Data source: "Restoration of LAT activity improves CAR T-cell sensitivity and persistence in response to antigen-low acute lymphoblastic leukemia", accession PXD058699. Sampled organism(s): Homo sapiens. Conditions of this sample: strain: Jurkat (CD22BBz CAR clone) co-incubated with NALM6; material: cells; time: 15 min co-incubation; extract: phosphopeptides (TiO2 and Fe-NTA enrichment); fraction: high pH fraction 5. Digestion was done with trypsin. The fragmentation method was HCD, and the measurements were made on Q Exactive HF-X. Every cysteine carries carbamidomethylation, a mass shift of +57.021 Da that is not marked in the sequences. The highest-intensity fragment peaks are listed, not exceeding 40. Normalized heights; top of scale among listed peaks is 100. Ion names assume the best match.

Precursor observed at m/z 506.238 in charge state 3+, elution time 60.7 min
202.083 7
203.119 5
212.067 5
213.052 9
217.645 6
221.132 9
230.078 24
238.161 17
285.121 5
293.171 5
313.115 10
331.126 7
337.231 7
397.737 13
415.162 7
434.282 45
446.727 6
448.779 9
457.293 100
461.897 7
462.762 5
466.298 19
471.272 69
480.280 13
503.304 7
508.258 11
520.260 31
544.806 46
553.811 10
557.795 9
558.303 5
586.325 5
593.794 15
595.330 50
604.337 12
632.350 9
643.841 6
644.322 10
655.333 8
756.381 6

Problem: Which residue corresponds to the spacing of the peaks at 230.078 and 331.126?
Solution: For a gap of 101.048, the match is threonine (T), with residue mass 101.048.

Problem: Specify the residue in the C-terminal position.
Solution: Arginine, symbol R.

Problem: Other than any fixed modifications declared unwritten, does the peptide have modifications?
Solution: Yes. Reportable: a heavy SILAC label on R6, phosphorylation on S8 and a heavy SILAC label on R12.

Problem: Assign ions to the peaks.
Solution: 471.27 y8-H3PO4^2+, 595.33 y10-H3PO4^2+, 544.81 y9-H3PO4^2+, 434.28 y4, 520.26 y8^2+, 230.08 b2, 238.16 y2, 593.79 y9^2+, 397.74 y7-H3PO4^2+, 313.12 b3-H2O, 644.32 y10^2+, 632.35 y6-H3PO4, 213.05 b2-NH3, 221.13 y2-NH3, 337.23 y3, 331.13 b3, 503.30 y5-H3PO4, 202.08 a2, 446.73 y7^2+, 217.65 y4^2+, 212.07 b2-H2O

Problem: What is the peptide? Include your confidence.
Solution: DNTFFR[Label:13C(6)]ES[Phospho]PVGR[Label:13C(6)]
How sure: 99%